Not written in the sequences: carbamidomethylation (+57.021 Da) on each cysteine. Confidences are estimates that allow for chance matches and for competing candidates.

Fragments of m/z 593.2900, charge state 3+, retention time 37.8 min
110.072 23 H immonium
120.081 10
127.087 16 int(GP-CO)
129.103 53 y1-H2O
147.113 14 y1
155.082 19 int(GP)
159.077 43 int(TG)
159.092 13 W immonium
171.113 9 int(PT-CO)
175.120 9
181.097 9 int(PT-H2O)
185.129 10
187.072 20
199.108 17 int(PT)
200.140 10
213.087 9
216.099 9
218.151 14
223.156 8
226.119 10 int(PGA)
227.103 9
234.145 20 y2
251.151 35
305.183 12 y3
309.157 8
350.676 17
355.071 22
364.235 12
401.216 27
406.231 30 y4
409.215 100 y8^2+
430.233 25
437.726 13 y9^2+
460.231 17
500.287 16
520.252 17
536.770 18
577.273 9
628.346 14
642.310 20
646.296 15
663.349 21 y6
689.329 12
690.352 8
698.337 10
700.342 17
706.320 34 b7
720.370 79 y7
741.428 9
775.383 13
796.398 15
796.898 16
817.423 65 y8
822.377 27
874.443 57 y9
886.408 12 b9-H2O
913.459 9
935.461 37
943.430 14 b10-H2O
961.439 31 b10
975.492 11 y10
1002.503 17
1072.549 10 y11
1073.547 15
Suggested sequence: [+42.0106]-DAPVHGSPTGPGAWTASK - 0.99
Molecular formula: C78H116N22O26
Residues the ladder does not order: D1-S7, A13-W14

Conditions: organism=Homo sapiens. Proteins were digested with trypsin. Fragment ions were generated by HCD.